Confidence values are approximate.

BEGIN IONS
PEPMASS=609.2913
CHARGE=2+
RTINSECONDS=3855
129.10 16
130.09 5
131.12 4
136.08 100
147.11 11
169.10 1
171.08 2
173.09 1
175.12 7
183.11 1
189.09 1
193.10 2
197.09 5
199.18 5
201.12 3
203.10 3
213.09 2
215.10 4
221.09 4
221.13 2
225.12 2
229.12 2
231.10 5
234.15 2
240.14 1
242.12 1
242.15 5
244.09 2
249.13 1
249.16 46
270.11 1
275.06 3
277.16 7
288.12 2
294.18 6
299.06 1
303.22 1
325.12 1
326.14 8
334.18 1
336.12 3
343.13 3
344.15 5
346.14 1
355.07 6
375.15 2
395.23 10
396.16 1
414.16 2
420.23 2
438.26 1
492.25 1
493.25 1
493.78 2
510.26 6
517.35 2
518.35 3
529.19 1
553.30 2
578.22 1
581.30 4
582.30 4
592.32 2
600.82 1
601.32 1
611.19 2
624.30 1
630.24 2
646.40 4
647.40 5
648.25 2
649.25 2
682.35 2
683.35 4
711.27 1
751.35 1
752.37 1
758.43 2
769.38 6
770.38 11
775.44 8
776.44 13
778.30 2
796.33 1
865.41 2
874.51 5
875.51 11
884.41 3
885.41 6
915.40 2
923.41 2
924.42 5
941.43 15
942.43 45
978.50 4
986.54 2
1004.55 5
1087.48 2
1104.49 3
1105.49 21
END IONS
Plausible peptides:
1) IYGDSTADTFK (0.99)
Mods: none
Formula: C54H80N12O20
Precursor mass error: +5.6 ppm
Matched intensity: 48%
Bond coverage: 10 of 10
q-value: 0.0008
Observed mass: 1216.568 Da
Interpreted peaks: 136.08 [imm. Y] | 249.16 [a2] | 129.10 [y1-H2O] | 941.43 [y9] | 147.11 [y1] | 395.23 [y3] | 277.16 [b2] | 294.18 [y2] | 510.26 [y4] | 769.38 [y7] | 130.09 [y1-NH3] | 581.30 [y5] | 221.09 [int YG] | 884.41 [y8] | 336.12 [int YGD] | 1104.49 [y10] | 288.12 [int TAD] | 682.35 [y6] | 923.41 [y9-H2O] | 375.15 [int DSTA] | 171.08 [int ST-H2O] | 193.10 [int YG-CO] | 189.09 [int ST] | 334.18 [b3] | 173.09 [int TA] | 492.25 [y4-H2O] | 270.11 [int TAD-H2O]

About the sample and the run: The origin of the sample is Bombyx mori. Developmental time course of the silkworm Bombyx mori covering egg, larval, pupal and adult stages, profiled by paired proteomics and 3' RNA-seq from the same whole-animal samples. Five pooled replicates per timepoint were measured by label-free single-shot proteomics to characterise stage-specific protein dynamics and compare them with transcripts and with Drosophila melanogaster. Protease used: trypsin. Mass spectrometer Orbitrap Exploris 480, fragmentation HCD.